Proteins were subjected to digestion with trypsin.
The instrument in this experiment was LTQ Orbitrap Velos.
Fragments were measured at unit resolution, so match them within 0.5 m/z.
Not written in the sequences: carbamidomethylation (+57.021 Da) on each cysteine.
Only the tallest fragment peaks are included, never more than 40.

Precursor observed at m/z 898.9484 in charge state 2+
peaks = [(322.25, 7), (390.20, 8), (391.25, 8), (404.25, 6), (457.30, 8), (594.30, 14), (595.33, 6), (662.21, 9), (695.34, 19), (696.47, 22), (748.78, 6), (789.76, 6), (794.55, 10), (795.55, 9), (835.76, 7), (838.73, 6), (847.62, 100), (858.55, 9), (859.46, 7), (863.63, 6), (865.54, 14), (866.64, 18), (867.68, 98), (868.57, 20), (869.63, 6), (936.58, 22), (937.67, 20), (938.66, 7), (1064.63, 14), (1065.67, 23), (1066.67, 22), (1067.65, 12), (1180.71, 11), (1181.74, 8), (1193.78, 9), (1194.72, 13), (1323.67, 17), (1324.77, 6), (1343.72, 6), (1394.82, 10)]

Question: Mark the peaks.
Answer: 390.20: y3 +WGK; 594.30: y5 +GF; 695.34: y6 +T; 794.55: y7 +V; 865.54: y8 +A; 936.58: y9 +A; 1064.63: y10 +K; 1193.78: y11 +E; 662.21: y12(2+) +E; 404.25: b3 +[Acetyl]-M[Oxidation]LT; 457.30: b4-H2O; 595.33: y5 isotope

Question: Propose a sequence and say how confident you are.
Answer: [Acetyl]-M[Oxidation]LTAEEKAAVTGFWGK
Conf.: secure, 99%
Also possible: nothing close

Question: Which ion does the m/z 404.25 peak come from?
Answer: m/z 404.25 represents b3, namely the first 3 residues (MLT), charge 1+.

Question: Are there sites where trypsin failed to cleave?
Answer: 1: after K7.

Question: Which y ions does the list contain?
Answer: y3, y5, y6, y7, y8, y9, y10, y11 and y12.

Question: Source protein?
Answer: Hemoglobin subunit beta (HBB, P02075), residues 1 to 16 (other genes whose proteins hold it: 3).